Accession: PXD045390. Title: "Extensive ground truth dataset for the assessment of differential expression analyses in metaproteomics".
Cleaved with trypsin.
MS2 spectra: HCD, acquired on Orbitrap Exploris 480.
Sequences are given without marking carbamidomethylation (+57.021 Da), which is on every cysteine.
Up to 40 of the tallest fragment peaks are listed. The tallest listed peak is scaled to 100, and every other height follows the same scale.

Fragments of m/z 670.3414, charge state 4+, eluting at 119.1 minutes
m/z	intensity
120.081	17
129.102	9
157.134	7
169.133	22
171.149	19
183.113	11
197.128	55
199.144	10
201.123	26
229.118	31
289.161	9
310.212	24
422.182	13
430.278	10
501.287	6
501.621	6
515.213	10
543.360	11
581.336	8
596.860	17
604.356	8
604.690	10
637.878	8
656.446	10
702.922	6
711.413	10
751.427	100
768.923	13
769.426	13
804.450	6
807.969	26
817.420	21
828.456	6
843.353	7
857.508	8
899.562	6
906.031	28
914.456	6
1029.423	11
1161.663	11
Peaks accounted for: y4+ (430.278) | y5+ +I (543.360) | y6+ +L (656.446) | y8+ +DK (899.562) | y10+ +DF (1161.663) | y10++ (581.336) | y11++ +I (637.878) | y12++ +F (711.413) | y13++ +D (768.923) | y14++ +A (804.450) | y22+++ (817.420) | b2+ +ID (229.118) | a2+ (201.123) | Imm-F (120.081) | y13++ isotope (769.426)
Match: IDPSRDTGNDADFIDFDKLIAIAR, probability 90%
Intensity explained: 32%; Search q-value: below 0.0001; Measured neutral mass: 2677.336 Da; Residues the ladder does not order: I1-D2, P3-D10, D15-F16, D17-K18, A21-R24